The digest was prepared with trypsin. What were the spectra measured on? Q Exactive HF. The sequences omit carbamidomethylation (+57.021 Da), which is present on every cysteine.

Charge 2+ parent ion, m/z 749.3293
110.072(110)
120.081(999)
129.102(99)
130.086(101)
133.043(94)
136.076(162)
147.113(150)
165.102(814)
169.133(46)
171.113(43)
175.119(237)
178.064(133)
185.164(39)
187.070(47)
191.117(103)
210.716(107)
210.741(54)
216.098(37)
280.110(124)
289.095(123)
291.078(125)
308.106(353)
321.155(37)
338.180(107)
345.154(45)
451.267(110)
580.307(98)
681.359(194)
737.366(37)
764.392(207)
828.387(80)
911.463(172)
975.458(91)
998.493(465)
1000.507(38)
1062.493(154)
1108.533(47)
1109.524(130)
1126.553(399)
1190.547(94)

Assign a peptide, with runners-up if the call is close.
1. FCQSFM(ox)TELYR | high, 99%

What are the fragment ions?
120.081 is F immonium; 133.043 is C(cam) immonium; 136.076 is Y immonium; 175.119 is y1; 216.098 is int(QS); 280.110 is a2; 289.095 is int(CQ); 308.106 is b2; 321.155 is y2-NH3; 338.180 is y2; 451.267 is y3; 580.307 is y4; 681.359 is y5; 764.392 is y6-CH4SO; 828.387 is y6; 911.463 is y7-CH4SO; 975.458 is y7; 998.493 is y8-CH4SO; 1062.493 is y8; 1126.553 is y9-CH4SO; 1190.547 is y9

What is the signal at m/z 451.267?
m/z 451.267 corresponds to y3, i.e. the last 3 residues (LYR), charge 1+.

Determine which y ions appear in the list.
y1, y2, y3, y4, y5, y6, y7, y8 and y9.